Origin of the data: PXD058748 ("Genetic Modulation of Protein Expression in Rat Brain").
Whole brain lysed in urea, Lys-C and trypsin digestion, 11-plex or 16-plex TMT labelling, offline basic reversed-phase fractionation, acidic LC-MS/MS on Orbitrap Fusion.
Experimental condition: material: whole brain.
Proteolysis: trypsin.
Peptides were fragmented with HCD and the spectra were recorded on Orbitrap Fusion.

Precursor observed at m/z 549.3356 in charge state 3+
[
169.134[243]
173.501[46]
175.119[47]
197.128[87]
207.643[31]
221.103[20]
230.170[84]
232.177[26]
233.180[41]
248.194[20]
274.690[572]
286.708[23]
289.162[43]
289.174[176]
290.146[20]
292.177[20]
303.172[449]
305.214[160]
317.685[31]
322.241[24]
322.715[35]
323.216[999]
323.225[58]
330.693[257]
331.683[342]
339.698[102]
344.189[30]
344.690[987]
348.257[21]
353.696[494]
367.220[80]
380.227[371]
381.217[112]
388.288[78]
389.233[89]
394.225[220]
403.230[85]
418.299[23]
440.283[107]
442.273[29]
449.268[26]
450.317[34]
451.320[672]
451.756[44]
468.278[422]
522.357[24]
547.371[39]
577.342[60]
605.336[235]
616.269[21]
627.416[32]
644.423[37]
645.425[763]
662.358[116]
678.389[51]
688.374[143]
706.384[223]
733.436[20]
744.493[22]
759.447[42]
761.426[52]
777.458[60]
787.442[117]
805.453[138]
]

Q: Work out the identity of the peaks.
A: 169.134 [internal VP-CO], 197.128 [internal VP], 274.690 [y2++], 303.172 [b2++], 305.214 [intact tag], 323.216 [y3++], 344.690 [b3-H2O++], 353.696 [b3++], 394.225 [b4-H2O++], 403.230 [b4++], 440.283 [a1], 451.320 [y1], 451.756 [b5++], 468.278 [b1], 577.342 [a2], 605.336 [b2], 627.416 [y3-H2O], 645.425 [y3], 678.389 [a3], 688.374 [b3-H2O], 706.384 [b3], 744.493 [y4], 777.458 [a4], 787.442 [b4-H2O], 805.453 [b4]

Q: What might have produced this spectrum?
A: (+304.21)-YHTVPVPPK(+304.21)
Confidence in the match: very strong

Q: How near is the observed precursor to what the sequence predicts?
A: Compared with the calculated m/z (549.3356), the error amounts to +0.1 ppm.

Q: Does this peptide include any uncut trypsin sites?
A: Zero missed sites.

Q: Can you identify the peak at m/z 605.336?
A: Assignment for m/z 605.336: b2, i.e. the first 2 residues (YH), charge 1+.